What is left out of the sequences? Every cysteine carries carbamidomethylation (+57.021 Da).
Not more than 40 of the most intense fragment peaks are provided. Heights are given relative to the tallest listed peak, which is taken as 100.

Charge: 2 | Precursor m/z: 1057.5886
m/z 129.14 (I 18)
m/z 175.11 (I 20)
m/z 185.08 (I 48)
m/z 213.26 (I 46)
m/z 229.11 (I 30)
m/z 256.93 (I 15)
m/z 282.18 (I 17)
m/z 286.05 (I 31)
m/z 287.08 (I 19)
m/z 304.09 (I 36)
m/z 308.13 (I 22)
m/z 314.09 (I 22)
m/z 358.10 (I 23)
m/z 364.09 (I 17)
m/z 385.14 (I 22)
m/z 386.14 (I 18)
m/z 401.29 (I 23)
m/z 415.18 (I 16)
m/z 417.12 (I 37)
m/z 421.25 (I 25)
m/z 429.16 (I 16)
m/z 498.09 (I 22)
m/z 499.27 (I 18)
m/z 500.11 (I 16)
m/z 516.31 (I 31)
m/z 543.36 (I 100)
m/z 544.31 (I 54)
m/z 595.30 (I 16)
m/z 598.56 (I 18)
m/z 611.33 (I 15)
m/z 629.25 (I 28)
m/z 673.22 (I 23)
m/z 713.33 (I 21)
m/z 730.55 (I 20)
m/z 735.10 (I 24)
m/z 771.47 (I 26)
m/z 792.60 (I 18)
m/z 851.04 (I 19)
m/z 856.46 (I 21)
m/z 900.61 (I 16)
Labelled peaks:
ion	m/z
y1	175.11
y3	401.29
y5	543.36
y7	771.47
y8	900.61
b2	213.26
b4	415.18
b5	516.31
b6	629.25
b7	730.55
b3-H2O	282.18
b6-H2O	611.33
a2	185.08
Candidates:
  LVSDTITQKVEEIDAAILR - 0.99
Mods: none
Chemical formula: C92H160N24O32
Monoisotopic mass: 2113.1630 Da
Error: -0.2 ppm
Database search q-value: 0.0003
Observed mass: 2113.163 Da

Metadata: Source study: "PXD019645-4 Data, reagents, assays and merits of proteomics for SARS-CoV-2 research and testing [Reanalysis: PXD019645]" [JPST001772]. Proteins were proteolysed with trypsin. Tandem mass spectra were obtained on Orbitrap Fusion Lumos. MS2 resolution: low (0.5 m/z tolerance).